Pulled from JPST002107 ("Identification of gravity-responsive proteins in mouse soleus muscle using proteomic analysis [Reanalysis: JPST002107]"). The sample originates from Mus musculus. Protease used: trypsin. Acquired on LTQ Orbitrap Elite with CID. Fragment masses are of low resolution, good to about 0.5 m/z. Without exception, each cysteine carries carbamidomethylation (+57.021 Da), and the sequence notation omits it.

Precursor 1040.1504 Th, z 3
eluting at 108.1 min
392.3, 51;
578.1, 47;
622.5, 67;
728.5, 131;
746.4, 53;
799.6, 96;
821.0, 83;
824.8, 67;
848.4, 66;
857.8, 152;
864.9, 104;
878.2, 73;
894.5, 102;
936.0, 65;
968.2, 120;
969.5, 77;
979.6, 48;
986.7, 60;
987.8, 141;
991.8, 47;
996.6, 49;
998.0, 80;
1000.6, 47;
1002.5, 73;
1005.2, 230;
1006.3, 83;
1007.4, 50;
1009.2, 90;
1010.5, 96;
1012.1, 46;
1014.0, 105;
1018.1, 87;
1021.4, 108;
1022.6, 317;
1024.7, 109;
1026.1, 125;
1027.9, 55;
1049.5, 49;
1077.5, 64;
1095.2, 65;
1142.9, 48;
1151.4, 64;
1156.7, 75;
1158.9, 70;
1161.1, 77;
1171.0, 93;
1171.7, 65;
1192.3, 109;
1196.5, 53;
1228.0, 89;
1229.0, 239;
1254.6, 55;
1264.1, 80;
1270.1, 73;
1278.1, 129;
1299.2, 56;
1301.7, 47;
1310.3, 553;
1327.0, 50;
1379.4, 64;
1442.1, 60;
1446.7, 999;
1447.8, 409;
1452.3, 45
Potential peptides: {"LISWYDNEYGYSN(+0.98)RVVDLMAYMASKE": 0.75, "another sequence or form": 0.25}
Neutral mass: 3117.429 Da
Fragment assignments: y6 (728.5) | y7 (799.6) | y15^2 (857.8) | y17^2 (968.2) | y20^2 (1171.0) | y21^2 (1229.0) | y22^2 (1310.3) | y24^2 (1446.7) | b8 (1021.4) | b18^2 (1095.2) | b21^2 (1278.1) | a9 (1156.7)